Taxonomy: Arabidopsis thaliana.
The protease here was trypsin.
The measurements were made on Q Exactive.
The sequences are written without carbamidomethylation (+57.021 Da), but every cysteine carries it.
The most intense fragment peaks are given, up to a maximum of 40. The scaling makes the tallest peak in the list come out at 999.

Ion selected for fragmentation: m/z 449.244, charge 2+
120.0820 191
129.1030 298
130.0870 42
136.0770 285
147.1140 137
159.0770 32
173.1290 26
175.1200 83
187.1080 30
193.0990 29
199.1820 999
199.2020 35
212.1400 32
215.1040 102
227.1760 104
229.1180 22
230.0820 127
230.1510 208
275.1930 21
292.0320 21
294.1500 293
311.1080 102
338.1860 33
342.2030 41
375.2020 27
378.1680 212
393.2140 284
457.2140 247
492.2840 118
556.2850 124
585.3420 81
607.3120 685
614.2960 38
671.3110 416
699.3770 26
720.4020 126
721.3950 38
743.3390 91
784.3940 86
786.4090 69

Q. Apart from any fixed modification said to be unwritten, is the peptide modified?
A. Yes (oxidation on M6).

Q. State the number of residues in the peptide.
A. A total of 7 residues.

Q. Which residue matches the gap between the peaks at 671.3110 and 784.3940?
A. Spacing 113.0830 -> leucine or isoleucine (L/I), residue mass 113.0841.

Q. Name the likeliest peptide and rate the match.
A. LIDVYM[Oxidation]K
Assignment confidence: high
Runners-up: none

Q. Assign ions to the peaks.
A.
y1-H2O: 129.1030
y1-NH3: 130.0870
Imm-Y: 136.0770
y1: 147.1140
int DV-CO: 187.1080
a2: 199.1820
int DV: 215.1040
b2: 227.1760
int ID: 229.1180
y2-CH4SO: 230.1510
y2: 294.1500
int YM[Oxidation]: 311.1080
b3: 342.2030
int DVY: 378.1680
y3-CH4SO: 393.2140
y3: 457.2140
y4-CH4SO: 492.2840
y4: 556.2850
y5-CH4SO: 607.3120
y5: 671.3110
y6-CH4SO: 720.4020
y6: 784.3940

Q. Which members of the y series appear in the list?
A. y1, y2, y3, y4, y5 and y6.